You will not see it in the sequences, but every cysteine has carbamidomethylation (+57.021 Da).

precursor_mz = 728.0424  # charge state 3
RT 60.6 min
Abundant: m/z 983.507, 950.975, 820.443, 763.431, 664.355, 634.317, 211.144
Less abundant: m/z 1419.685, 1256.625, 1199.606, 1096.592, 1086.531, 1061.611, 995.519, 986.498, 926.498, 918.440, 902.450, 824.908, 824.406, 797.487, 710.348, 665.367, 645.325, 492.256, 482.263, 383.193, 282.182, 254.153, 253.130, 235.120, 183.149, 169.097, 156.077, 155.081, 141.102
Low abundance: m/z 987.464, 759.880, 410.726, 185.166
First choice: LPAPGVEVYCLYGVGRPTPH [0.99]
Modified residues: only the fixed ones
Monoisotopic mass: 2181.1041 Da
Precursor mass error: +0.6 ppm
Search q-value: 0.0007
Protein: Phosphatidylcholine-sterol acyltransferase (Lcat, P16301)
Position in protein: 328-347
Observed mass: 2181.105 Da
Order not fixed by the main ion series: L1-P2, G5-V6, V14-T18
Peaks accounted for: 820.443: y8; 983.507: y9; 634.317: y17^3+; 211.144: b2; 950.975: y17^2+; 763.431: b8; 183.149: a2; 253.130: y2; 169.097: int(PA); 282.182: b3; 1096.592: y10; 383.193: int(PGVE); 1419.685: b13; 141.102: int(PA-28); 1256.625: y11; 482.263: int(PGVEV); 1086.531: b10; 926.498: b9; 155.081: int(PG); 156.077: y1; 710.348: y12^2+; 824.908: y14^2+ isotope; 986.498: y18^2+; 824.406: y14^2+; 645.325: int(PGVEVY); 492.256: y9^2+; 235.120: y2-18; 902.450: y16^2+; 1199.606: b11; 410.726: y8^2+; 759.880: y13^2+

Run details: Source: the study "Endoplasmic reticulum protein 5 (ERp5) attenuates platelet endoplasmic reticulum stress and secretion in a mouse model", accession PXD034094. The material is from Mus musculus. Recorded for this sample: genotype: wild type; material: platelet releasate; treatment: thrombin 0.5 U/ml; time: 5 min; sex: male. The digest was prepared with trypsin. Mass spectrometer: Q Exactive HF. Fragmentation method: HCD.